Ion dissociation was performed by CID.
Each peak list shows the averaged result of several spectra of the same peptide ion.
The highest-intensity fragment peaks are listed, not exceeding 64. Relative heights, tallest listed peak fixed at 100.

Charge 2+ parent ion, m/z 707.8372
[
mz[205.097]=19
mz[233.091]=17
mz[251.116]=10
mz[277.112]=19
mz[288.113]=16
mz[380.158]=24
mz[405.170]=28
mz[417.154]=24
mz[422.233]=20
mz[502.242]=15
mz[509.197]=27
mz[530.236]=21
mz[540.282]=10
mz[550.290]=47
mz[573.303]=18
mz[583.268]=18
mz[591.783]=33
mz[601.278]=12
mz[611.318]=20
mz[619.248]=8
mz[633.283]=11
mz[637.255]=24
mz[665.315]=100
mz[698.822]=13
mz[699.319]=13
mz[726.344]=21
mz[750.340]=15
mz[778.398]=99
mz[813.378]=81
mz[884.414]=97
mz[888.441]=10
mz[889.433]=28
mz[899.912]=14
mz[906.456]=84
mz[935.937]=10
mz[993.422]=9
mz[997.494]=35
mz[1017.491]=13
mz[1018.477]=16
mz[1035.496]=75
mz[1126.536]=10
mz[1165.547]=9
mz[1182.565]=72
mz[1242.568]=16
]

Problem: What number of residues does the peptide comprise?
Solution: Number of residues: 12.

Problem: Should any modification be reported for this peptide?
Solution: None.

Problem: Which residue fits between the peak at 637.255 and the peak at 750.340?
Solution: Here the gap is 113.085, a match for leucine or isoleucine (L/I) with its residue mass of 113.084.

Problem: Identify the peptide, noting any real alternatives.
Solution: TMFEQIDGAFQK
P(correct): 99%

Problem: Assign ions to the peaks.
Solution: 205.10: a2, 233.09: b2, 277.11: internal-FE, 380.16: b3, 405.17: internal-FEQ, 422.23: y3, 509.20: b4, 550.29: y5, 583.27: y10-NH3++, 591.78: y10++, 619.25: b5-H2O, 637.26: b5, 665.32: y6, 698.82: p-H2O++, 699.32: p-NH3++, 750.34: b6, 778.40: y7, 888.44: y8-H2O, 889.43: y8-NH3, 906.46: y8, 993.42: b9, 1017.49: y9-H2O, 1018.48: y9-NH3, 1035.50: y9, 1182.57: y10

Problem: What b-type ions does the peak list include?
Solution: b2, b3, b4, b5, b6 and b9.

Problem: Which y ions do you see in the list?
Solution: y3, y5, y6, y7, y8, y9 and y10.

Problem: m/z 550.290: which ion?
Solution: m/z 550.290 is identified as y5, representing the last 5 residues (GAFQK), charge 1+.